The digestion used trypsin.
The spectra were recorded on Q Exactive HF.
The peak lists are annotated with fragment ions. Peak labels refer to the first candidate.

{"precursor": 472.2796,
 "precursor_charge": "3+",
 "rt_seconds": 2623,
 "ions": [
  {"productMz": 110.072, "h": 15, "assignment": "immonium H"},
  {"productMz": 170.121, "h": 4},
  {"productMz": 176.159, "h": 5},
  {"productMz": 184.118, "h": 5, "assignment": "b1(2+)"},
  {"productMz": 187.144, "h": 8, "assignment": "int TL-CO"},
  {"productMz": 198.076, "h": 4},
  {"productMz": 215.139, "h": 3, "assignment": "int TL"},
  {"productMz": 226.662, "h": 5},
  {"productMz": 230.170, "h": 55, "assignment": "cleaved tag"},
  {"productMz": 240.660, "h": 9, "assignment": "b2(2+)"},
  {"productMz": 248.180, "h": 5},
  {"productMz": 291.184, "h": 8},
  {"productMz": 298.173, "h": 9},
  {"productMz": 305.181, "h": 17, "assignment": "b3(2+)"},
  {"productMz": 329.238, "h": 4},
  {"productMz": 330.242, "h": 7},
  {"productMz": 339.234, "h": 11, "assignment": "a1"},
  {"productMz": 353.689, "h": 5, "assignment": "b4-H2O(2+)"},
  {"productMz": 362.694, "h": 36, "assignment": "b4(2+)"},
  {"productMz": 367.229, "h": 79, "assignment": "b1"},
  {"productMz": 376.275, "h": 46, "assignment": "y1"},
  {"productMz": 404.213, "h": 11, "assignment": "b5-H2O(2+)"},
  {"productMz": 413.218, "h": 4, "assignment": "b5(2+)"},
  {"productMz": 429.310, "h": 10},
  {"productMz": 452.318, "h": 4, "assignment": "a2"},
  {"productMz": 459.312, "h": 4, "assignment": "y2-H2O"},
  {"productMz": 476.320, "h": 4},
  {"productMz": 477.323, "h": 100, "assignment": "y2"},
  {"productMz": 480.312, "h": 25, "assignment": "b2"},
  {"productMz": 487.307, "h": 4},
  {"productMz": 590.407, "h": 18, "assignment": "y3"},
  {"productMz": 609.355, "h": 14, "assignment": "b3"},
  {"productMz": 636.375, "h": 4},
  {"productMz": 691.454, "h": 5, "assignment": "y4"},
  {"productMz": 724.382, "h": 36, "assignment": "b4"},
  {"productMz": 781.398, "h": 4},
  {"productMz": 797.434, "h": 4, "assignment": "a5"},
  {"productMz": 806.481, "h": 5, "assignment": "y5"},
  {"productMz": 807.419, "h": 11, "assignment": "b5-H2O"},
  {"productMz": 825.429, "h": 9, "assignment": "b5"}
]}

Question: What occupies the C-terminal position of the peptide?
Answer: Residue: lysine (K).

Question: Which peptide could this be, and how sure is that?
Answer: (tmt)-HLEDTLTK(tmt)
Assignment confidence: 99%

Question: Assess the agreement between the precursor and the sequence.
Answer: That is an error of -4.5 ppm, since the calculated m/z is 472.2817.

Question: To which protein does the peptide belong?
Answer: Alpha-1-antiproteinase 2 (P38029), residues 289 to 296 (other genes whose proteins hold it: 14).